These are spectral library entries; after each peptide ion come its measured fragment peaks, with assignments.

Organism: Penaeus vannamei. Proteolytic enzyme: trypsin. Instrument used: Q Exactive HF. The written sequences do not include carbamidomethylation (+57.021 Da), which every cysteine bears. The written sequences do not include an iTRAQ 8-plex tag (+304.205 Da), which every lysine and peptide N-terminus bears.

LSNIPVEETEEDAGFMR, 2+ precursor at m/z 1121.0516
	110.071|7%
	139.087|12%
	141.093|20%
	143.099|17%
	145.099|24%
	147.110|18%
	149.116|8%
	159.103|7%
	163.111|9%
	175.119|21% <y1>
	201.182|26%
	203.183|12%
	205.190|9%
	219.192|16%
	219.481|7%
	221.193|10%
	253.079|9%
	289.131|6% <y2-NH3>
	304.225|14%
	305.207|33%
	326.169|6% <int. PVE>
	376.232|10%
	376.281|6%
	390.299|13% <a1>
	401.184|9%
	404.274|75%
	417.290|6%
	418.293|71% <b1>
	451.313|6%
	487.315|10% <b2-H2O>
	505.323|12% <b2>
	510.248|6% <y4>
	535.314|31%
	576.323|9%
	581.285|78% <y5>
	591.375|8% <a3>
	601.358|15% <b3-H2O>
	618.368|7%
	619.369|99% <b3>
	635.376|5%
	663.373|27%
	696.305|10% <y6>
	704.459|26% <a4>
	732.453|51% <b4>
	764.427|7%
	792.417|43%
	804.443|6%
	825.354|6% <y7>
	901.426|12%
	905.499|20%
	917.528|6%
	1019.525|8%
	1020.527|100%
	1055.445|11% <y9>
	1077.568|25%
	1093.574|17%
	1103.563|23%
	1113.036|5%
	1184.480|9% <y10>
	1313.535|6% <y11>
	1509.652|61% <y13>
	1823.816|17% <y16>
	1936.896|12%
	1937.873|12%
Match confidence: 99%

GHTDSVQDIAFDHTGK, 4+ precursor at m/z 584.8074
	110.072|49% <immonium H>
	141.092|9%
	141.104|8%
	143.100|6%
	145.099|8%
	147.110|10%
	155.082|8%
	156.077|28%
	157.133|5%
	163.111|5%
	169.098|8%
	183.149|5%
	201.182|14%
	203.184|7%
	213.099|16%
	219.193|14%
	221.194|7%
	221.636|29%
	236.152|6%
	244.093|5%
	250.150|10% <b2²⁺>
	257.156|20%
	284.127|22%
	300.674|7% <b3²⁺>
	305.208|10%
	320.126|5%
	330.688|5%
	349.182|7% <b4-H2O²⁺>
	355.173|14%
	358.186|14% <b4²⁺>
	359.198|7%
	362.231|14% <b1>
	364.719|5% <y4-H2O²⁺>
	376.191|26%
	392.698|17% <b5-H2O²⁺>
	397.210|7%
	401.702|14% <b5²⁺>
	414.272|7%
	416.714|100%
	442.272|20%
	451.314|15% <y1>
	453.277|5%
	465.242|16%
	468.251|12%
	499.291|5% <b2>
	500.756|6%
	508.339|12% <y2>
	513.302|14%
	522.355|6%
	539.287|6%
	540.294|7% <y7²⁺>
	563.778|6% <b8-H2O²⁺>
	572.779|17% <b8²⁺>
	596.305|6%
	597.306|6%
	600.349|7%
	609.388|13% <y3>
	635.439|6%
	654.323|12%
	746.446|6% <y4>
	751.375|37%
	832.421|38%
	919.462|6% <y14²⁺>
	1000.509|10%
Match confidence: 99%

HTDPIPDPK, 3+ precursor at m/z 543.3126
	110.071|9% <immonium H>
	141.093|3%
	143.099|8%
	145.099|11%
	145.110|2%
	147.109|3%
	158.080|4%
	159.103|3%
	160.087|5%
	161.110|3%
	162.094|7%
	163.110|4%
	183.149|27% <int. PI-CO>
	185.092|13% <int. DP-CO>
	201.182|16%
	203.184|4%
	207.640|3%
	211.144|3% <int. PI>
	213.087|20% <int. DP>
	219.192|20%
	221.193|4%
	221.637|9% <b1²⁺>
	249.159|2%
	263.156|2% <b2-H2O²⁺>
	272.161|3% <b2²⁺>
	274.186|3%
	274.687|37% <y2²⁺>
	284.180|4%
	305.210|12% <intact tag>
	307.662|8%
	320.670|21% <b3-H2O²⁺>
	321.167|4%
	329.174|4%
	329.675|74% <b3²⁺>
	332.200|2% <y3²⁺>
	356.187|9%
	362.227|2%
	364.204|2%
	369.197|4% <b4-H2O²⁺>
	378.201|32% <b4²⁺>
	380.726|6% <y4²⁺>
	388.284|2%
	411.740|2%
	414.274|5% <a1>
	420.746|14%
	434.742|3% <b5²⁺>
	440.158|3%
	442.261|12%
	451.315|21% <y1>
	525.305|2% <b2-H2O>
	530.356|3% <y2-H2O>
	547.366|7%
	548.368|100% <y2>
	640.331|6% <b3-H2O>
	658.343|40% <b3>
	663.400|4% <y3>
	679.367|3%
	755.398|6% <b4>
	760.448|16% <y4>
	781.448|2%
	782.466|3%
	840.485|6% <a5>
	853.414|3%
	868.480|8% <b5>
Match confidence: 99%